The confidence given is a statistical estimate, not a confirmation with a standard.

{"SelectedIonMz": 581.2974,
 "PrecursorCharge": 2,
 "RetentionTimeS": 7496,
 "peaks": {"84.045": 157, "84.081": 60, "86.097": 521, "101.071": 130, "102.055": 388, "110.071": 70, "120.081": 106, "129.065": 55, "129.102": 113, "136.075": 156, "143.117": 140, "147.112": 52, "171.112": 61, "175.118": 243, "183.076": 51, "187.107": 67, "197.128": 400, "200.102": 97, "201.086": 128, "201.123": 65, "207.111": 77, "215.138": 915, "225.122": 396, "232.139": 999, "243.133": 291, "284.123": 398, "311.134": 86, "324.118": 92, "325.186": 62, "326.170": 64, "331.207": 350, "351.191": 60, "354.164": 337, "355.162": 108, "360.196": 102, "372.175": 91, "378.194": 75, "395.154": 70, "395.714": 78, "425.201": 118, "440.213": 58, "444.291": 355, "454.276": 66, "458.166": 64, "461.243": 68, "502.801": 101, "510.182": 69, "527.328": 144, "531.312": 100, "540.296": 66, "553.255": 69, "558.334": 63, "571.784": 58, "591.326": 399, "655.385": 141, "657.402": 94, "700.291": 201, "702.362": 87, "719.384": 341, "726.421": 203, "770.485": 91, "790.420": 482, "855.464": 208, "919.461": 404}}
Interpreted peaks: 175.12 y1 +R, 232.14 y2 +G, 331.21 y3 +V, 444.29 y4 +L, 591.33 y5 +M[Oxidation], 719.38 y6 +Q, 360.20 y6²⁺, 790.42 y7 +A, 395.71 y7²⁺, 919.46 y8 +E, 243.13 b2 +EL, 372.18 b3 +E, 527.33 y5-CH4SO, 655.39 y6-CH4SO, 702.36 y6-NH3, 726.42 y7-CH4SO, 855.46 y8-CH4SO, 225.12 b2-H2O, 354.16 b3-H2O, 425.20 b4-H2O, 553.26 b5-H2O, 700.29 b6-H2O, 102.06 a1, 215.14 a2, 183.08 internal-EA-H2O, 200.10 internal-AQ, 201.09 internal-EA, 84.05 imm(E-H2O), 86.10 imm(L/I), 101.07 imm(Q)
Likeliest peptide: ELEAQM[Oxidation]LVGR [very strong, 99%]
Modifications: oxidation on M6; Elemental formula: C48H84N14O17S; Calculated monoisotopic mass: 1160.5860 Da; Residues whose order the peaks leave open: E1-L2

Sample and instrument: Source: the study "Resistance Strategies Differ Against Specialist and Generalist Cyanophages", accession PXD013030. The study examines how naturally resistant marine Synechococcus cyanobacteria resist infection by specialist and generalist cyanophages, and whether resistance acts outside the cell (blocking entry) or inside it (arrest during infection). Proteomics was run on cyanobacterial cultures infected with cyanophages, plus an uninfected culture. Conditions of this sample: organism: Synechococcus; treatment: cyanophage infection. The proteins underwent trypsin digestion. MS instrument: Q Exactive | fragmentation: HCD.